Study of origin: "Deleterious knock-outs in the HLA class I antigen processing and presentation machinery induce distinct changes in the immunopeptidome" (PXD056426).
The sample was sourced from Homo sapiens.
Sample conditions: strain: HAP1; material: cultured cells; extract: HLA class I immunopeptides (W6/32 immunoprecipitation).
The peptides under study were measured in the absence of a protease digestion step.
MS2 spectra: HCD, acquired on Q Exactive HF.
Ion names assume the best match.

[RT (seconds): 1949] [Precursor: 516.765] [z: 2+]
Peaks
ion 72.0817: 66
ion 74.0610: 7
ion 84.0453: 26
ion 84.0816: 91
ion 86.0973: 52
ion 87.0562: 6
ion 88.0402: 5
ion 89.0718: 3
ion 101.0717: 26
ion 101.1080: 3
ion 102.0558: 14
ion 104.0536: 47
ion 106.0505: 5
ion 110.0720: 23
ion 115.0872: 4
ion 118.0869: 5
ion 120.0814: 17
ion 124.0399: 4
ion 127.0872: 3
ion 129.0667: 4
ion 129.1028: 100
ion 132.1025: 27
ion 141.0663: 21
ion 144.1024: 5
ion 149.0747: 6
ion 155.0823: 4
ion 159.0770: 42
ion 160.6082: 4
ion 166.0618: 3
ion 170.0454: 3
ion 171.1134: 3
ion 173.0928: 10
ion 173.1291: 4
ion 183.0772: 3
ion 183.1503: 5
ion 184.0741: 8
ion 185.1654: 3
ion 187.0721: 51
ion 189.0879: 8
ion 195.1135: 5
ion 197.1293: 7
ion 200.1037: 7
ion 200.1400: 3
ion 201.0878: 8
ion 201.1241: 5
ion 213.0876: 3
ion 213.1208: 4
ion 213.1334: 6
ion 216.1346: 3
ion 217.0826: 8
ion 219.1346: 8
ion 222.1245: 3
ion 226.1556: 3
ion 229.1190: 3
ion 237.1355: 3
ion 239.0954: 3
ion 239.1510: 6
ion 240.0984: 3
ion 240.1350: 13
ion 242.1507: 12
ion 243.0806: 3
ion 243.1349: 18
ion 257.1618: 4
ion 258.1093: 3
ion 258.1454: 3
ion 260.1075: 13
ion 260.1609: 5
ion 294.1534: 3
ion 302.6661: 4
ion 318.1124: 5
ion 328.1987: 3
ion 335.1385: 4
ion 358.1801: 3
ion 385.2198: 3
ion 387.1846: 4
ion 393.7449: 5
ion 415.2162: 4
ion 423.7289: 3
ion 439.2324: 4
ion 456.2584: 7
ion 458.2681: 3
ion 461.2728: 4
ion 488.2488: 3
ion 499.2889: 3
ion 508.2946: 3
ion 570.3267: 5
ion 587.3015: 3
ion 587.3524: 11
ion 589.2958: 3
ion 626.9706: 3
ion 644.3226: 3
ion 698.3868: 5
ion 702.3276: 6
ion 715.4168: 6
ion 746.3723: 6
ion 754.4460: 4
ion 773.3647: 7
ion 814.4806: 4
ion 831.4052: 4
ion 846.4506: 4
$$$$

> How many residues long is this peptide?
It has 9 residues.

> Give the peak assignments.
84.08 imm(K-NH3); 86.10 imm(L/I); 187.07 b2+; 104.05 imm(M); 159.08 a2+; 132.10 y1+; 84.05 imm(E-H2O); 101.07 imm(Q); 243.13 y2-NH3+; 102.06 imm(E); 242.15 y2-H2O+; 587.35 y5+; 456.26 internal-QKQA; 773.36 b7+; 715.42 y6+; 702.33 b6+; 318.11 b3+; 570.33 y5-NH3+; 260.16 y2+; 698.39 y6-NH3+; 846.45 y7+; 387.18 b7++; 415.22 y7-NH3++; 385.22 internal-QKQ; 101.11 imm(K); 423.73 y7++; 328.20 internal-KQA; 488.25 y8++

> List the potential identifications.
1) GEMQKQAQL: high

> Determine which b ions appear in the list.
b2, b3, b6 and b7.